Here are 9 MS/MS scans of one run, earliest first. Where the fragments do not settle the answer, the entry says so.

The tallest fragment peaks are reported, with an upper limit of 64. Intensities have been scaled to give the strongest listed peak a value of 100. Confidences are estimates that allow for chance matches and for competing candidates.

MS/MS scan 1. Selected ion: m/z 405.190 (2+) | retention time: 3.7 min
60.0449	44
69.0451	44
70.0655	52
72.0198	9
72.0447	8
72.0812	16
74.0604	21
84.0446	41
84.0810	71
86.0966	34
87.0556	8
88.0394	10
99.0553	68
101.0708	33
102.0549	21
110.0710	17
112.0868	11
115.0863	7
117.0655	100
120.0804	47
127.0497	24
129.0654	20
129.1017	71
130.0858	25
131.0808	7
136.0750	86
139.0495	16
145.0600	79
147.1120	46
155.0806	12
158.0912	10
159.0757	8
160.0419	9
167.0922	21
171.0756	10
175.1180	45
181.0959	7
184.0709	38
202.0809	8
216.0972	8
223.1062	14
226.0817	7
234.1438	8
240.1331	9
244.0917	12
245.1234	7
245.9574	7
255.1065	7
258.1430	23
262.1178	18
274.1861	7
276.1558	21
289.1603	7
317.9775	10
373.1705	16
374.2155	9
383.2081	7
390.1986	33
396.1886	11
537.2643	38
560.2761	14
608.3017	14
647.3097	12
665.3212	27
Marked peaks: 117.07 a2, 145.06 b2, 84.08 immonium K-NH3, 129.10 y1-H2O, 120.08 immonium F, 147.11 y1, 60.04 immonium S, 84.04 immonium E-H2O, 537.26 y4, 184.07 b3-H2O, 390.20 y3, 665.32 y6, 130.09 y1-NH3, 127.05 b2-H2O, 258.14 y2-H2O, 102.05 immonium E, 276.16 y2, 373.17 y3-NH3, 608.30 y5, 647.31 y6-H2O, 396.19 parent-H2O 2+, 202.08 b3, 216.10 internal SGA, 87.06 immonium N, 255.11 b4-H2O
Putative IDs: {"GSGAFNEK": "highly likely, 95%"}
Elemental formula: C34H52N10O13; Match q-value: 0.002; Precursor neutral mass: 808.365 Da

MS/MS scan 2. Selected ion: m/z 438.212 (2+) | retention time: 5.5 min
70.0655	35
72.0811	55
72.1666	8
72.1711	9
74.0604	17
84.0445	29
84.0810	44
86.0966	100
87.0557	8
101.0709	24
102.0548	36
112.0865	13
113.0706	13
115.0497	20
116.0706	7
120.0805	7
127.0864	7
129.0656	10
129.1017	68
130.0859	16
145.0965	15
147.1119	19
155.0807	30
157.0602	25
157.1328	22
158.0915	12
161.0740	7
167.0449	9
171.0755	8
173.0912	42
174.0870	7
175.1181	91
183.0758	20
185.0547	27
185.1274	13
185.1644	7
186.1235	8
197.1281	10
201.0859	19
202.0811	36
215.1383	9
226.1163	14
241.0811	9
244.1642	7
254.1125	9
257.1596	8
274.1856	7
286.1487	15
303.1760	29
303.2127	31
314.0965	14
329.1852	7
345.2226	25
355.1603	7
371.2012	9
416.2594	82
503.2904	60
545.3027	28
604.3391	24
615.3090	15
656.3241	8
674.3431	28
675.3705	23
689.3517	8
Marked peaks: 86.10 immonium L/I, 175.12 y1, 416.26 y3, 102.05 immonium E, 202.08 b2, 84.04 immonium E-H2O, 303.18 y2, 674.34 y5, 545.30 y4, 185.05 b2-NH3, 101.07 immonium Q, 286.15 y2-NH3, 314.10 b3-NH3, 112.09 immonium R-NH3, 158.09 y1-NH3, 87.06 immonium N, 174.09 a2
Putative IDs: {"SNEELQR": "highly likely, 90%"}
Elemental formula: C34H58N12O15; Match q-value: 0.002; Precursor neutral mass: 874.409 Da

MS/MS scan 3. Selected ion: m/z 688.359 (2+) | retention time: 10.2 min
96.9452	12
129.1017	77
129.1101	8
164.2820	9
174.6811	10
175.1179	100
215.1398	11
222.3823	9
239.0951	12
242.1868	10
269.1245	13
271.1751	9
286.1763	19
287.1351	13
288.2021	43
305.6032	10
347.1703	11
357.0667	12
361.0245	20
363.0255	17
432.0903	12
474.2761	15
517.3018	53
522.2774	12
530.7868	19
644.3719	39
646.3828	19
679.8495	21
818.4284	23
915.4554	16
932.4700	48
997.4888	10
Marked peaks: 175.12 y1, 932.47 y8, 288.20 y2, 818.43 y7, 679.85 parent-NH3 2+, 530.79 y9 2+, 646.38 y5, 915.46 y8-NH3, 522.28 y9-NH3 2+, 242.19 internal LK, 271.18 y2-NH3
Putative IDs: {"DSLKNGDKTEIR": "highly likely, 95%"}
Elemental formula: C56H98N18O22; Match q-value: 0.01; Precursor neutral mass: 1374.703 Da

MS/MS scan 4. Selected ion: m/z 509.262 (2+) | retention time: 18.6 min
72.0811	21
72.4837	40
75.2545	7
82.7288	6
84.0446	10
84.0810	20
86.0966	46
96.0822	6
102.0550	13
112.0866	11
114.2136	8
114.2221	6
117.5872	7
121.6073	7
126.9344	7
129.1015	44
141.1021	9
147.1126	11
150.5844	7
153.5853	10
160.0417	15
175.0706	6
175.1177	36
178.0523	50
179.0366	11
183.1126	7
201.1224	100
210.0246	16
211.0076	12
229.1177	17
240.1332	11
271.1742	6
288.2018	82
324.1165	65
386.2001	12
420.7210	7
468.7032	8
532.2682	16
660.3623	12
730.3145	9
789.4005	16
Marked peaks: 201.12 a2, 288.20 y2, 86.10 immonium L/I, 175.12 y1, 84.08 immonium K-NH3, 229.12 b2, 789.40 y6, 532.27 y4, 102.06 immonium E, 660.36 y5, 386.20 y3-NH3, 112.09 immonium R-NH3, 84.04 immonium E-H2O, 730.31 b6, 271.17 y2-NH3
Putative IDs: {"DLEKEDLR": "highly likely, 85%", "anything else": "less likely, 15%"}
Elemental formula: C42H72N12O17; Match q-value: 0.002; Precursor neutral mass: 1016.509 Da

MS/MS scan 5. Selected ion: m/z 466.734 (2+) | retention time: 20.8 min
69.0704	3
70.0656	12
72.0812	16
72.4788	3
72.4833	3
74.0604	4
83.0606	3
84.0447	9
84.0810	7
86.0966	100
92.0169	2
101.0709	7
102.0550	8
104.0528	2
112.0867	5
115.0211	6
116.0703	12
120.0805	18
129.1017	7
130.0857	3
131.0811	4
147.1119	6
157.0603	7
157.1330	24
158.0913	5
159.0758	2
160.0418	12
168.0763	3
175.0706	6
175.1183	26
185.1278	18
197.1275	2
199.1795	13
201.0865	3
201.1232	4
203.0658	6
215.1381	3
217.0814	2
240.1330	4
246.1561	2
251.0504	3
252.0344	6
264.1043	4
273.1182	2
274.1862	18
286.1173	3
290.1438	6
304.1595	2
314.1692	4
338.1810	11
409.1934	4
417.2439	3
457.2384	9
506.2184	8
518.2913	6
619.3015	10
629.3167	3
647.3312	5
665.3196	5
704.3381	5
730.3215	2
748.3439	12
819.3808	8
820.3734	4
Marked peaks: 86.10 immonium L/I, 175.12 y1, 157.13 a2, 185.13 b2, 748.34 y6, 619.30 y5, 84.04 immonium E-H2O, 819.38 y7, 102.06 immonium E, 506.22 y4, 290.14 y2, 158.09 y1-NH3, 112.09 immonium R-NH3, 314.17 b3, 201.12 internal LS, 201.09 internal AE, 273.12 y2-NH3, 217.08 internal SE
Putative IDs: {"IAELSEDR": "highly likely, 85%", "anything else": "less likely, 15%"}
Elemental formula: C38H65N11O16; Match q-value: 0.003; Precursor neutral mass: 931.453 Da

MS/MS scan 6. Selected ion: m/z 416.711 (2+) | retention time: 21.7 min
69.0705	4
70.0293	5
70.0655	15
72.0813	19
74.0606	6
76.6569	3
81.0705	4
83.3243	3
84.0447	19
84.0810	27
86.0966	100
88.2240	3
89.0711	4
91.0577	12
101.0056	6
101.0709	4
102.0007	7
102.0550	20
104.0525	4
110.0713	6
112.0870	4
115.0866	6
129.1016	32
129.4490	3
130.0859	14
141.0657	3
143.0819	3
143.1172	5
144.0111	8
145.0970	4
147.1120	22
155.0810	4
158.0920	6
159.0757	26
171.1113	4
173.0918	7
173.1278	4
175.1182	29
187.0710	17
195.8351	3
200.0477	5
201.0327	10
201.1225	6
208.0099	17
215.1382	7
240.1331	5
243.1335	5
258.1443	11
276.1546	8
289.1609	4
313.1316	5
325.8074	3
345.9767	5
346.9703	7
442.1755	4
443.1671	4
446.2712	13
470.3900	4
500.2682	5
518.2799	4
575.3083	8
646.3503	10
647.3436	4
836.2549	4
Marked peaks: -
Putative IDs: unidentified
Precursor neutral mass: 831.407 Da

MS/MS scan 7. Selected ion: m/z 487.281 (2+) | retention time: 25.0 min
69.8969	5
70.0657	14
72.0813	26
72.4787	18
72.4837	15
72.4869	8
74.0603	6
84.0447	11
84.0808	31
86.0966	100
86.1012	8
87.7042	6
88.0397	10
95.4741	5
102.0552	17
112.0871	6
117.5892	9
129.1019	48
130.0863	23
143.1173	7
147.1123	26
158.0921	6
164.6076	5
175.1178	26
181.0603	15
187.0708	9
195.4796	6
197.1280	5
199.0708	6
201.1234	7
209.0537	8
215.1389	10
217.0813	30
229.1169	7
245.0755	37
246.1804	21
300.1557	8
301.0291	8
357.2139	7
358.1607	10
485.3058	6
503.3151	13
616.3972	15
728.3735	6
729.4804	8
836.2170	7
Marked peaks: 86.10 immonium L/I, 129.10 y1-H2O, 245.08 b2, 84.08 immonium K-NH3, 217.08 a2, 147.11 y1, 72.08 immonium V, 130.09 y1-NH3, 246.18 y2, 102.06 immonium E, 616.40 y5, 503.32 y4, 84.04 immonium E-H2O, 358.16 b3, 88.04 a1, 729.48 y6, 357.21 y3-H2O, 229.12 internal EV, 201.12 internal EV-CO, 728.37 b6, 485.31 y4-H2O
Putative IDs: {"DELLKEVK": "highly likely, 90%"}
Elemental formula: C43H76N10O15; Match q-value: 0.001; Precursor neutral mass: 972.547 Da

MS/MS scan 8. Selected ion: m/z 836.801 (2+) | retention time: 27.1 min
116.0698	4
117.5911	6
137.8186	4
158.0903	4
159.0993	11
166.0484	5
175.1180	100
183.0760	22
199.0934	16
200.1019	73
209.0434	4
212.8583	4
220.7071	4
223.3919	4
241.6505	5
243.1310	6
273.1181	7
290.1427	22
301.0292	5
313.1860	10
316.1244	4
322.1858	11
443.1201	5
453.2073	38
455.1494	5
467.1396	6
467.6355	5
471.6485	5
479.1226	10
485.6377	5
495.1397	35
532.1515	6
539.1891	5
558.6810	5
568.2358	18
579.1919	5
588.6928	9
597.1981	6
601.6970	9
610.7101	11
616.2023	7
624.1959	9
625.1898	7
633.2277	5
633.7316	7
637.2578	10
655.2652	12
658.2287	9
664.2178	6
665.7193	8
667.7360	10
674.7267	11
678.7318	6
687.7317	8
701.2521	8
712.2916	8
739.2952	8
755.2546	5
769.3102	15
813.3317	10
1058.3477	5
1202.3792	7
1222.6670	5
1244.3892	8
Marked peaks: -
Putative IDs: unknown
Precursor neutral mass: 1671.587 Da

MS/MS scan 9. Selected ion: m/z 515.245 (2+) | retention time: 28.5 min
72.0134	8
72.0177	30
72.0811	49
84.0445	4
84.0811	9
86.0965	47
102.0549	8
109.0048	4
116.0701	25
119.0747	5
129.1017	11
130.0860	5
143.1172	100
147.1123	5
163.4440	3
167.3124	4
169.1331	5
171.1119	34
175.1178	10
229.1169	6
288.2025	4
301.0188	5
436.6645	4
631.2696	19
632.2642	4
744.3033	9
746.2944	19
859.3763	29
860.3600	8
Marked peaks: 143.12 a2, 72.08 immonium V, 86.10 immonium L/I, 171.11 b2, 859.38 y7, 116.07 y1, 746.29 y6, 631.27 y5, 102.05 immonium E, 229.12 internal LD, 84.04 immonium E-H2O
Putative IDs: {"AVLDDRDEP": "about even, 55%", "anything else": "about even, 45%"}
Precursor neutral mass: 1028.475 Da

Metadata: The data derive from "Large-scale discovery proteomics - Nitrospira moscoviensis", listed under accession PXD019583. Sample organism: Nitrospira moscoviensis. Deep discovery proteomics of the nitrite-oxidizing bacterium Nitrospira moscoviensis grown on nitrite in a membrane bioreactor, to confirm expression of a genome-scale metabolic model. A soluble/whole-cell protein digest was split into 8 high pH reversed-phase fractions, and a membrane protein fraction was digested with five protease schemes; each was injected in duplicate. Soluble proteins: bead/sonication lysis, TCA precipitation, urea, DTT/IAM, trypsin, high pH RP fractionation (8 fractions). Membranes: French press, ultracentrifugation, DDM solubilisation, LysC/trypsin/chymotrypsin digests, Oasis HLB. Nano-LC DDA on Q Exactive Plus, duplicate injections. The sample: run type: fraction series; strain: M-1; genome: NZ_CP011801.1; material: cells; medium: NOB mineral salts medium with nitrite; setting: membrane bioreactor, steady state; extract: soluble protein fraction, high pH reversed-phase fractionated; fraction: high pH fraction 1. The proteins had been digested by trypsin.